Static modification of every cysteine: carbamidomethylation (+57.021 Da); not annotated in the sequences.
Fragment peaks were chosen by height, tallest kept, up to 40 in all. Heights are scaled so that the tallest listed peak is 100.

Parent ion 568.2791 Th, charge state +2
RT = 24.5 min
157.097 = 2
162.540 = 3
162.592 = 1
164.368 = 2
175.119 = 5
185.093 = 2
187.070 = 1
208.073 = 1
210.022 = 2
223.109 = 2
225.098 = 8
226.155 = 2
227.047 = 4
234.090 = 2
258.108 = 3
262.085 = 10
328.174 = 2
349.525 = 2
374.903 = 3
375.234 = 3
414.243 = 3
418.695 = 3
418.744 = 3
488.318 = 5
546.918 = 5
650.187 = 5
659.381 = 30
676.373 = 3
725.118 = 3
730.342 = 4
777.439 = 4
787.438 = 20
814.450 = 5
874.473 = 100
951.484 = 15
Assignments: 175.12 (y1), 234.09 (a2), 262.09 (b2), 375.23 (y3), 488.32 (y4), 659.38 (y6), 787.44 (y7), 874.47 (y8)
Interpretation: TCSQGNLSLR
Reliability: 99%
Calculated mass: 1134.5452 Da
Explained intensity: 65%
Bonds covered: 6 of 9
Source protein: Hepatoma-derived growth factor-related protein 3-like isoform X2 (LOC113061344, A0A6P6LNQ4)
Residues whose order the peaks leave open: T1-C2, G5-N6, S8-L9

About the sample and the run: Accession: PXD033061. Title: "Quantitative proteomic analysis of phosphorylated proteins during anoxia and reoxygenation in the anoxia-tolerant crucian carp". Sample species: Carassius carassius. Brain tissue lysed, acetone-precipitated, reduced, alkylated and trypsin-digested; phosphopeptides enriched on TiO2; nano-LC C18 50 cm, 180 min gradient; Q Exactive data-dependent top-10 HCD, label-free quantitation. The sample: material: brain; extract: phosphopeptides (TiO2 enrichment). Digestion of the proteins employed trypsin. Spectra from Q Exactive.